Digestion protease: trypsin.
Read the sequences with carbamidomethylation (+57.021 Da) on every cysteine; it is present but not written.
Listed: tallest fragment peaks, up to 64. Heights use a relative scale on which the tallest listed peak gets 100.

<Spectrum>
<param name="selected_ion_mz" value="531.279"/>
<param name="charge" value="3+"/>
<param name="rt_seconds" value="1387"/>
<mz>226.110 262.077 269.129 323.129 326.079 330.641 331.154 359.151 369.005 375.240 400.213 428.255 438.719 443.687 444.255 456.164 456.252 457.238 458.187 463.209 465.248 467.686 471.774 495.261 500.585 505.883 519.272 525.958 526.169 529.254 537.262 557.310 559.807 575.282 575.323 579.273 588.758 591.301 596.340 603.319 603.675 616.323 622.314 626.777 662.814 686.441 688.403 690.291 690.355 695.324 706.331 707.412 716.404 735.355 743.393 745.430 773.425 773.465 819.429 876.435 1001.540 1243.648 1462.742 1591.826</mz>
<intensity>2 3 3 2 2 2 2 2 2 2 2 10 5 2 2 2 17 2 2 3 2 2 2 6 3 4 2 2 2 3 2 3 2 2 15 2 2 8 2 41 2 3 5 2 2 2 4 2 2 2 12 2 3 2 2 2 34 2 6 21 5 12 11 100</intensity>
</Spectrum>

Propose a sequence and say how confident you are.
1. RAVEFLGLDKDNSK [99%]

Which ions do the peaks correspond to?
331.154 y3-NH3; 359.151 internal-DKD; 428.255 a4; 438.719 y8++; 456.252 b4; 463.209 y4; 495.261 y9++; 575.323 a5; 591.301 y5; 603.319 b5; 688.403 a6; 706.331 y6; 716.404 b6; 745.430 a7; 773.425 b7; 876.435 y8; 1001.540 b9; 1591.826 precursor

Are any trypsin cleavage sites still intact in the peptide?
Cleavage was missed after R1 and K10, for a total of 2.